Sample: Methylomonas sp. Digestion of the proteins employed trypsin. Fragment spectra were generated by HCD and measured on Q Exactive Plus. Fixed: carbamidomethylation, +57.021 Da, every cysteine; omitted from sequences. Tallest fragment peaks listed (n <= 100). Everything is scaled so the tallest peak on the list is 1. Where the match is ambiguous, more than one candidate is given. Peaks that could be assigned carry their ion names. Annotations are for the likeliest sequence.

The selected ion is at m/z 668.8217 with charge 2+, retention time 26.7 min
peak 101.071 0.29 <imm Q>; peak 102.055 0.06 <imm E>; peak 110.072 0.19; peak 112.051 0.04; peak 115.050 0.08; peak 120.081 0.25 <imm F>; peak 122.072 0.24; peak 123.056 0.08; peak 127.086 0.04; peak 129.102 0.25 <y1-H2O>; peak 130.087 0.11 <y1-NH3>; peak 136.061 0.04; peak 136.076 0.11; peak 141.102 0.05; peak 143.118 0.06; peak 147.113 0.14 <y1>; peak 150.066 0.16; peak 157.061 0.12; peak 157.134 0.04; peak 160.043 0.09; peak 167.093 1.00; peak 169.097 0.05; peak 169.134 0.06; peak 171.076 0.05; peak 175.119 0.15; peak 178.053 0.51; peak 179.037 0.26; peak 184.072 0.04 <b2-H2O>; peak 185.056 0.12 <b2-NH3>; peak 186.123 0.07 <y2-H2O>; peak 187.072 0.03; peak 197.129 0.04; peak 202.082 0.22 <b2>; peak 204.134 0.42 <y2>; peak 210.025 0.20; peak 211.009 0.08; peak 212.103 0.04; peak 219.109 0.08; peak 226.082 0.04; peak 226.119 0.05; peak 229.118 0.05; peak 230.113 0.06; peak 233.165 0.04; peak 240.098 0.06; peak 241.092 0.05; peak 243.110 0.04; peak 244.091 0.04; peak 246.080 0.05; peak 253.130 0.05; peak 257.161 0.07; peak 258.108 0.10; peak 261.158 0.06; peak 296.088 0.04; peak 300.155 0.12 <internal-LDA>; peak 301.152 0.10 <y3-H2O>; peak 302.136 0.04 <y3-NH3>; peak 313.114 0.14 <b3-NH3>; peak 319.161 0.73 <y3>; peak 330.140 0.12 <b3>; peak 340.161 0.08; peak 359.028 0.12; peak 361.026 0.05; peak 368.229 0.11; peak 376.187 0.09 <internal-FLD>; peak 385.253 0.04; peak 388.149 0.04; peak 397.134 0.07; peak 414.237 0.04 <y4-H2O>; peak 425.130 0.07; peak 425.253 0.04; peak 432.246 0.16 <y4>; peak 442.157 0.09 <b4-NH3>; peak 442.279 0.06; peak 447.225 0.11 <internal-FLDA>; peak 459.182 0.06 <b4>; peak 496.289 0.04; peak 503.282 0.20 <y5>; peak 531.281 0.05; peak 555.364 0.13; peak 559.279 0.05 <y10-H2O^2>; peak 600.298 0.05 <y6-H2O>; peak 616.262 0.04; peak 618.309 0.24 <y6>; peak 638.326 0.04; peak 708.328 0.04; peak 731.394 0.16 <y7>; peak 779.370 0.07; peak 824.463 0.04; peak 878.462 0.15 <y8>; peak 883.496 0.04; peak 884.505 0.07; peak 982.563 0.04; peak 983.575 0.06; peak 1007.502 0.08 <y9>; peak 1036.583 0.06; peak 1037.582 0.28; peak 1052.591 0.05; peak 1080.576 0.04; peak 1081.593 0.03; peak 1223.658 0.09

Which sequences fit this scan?
SNQEFLDAIDGK
Estimated confidence: confident, 99%
Alternatives: n/a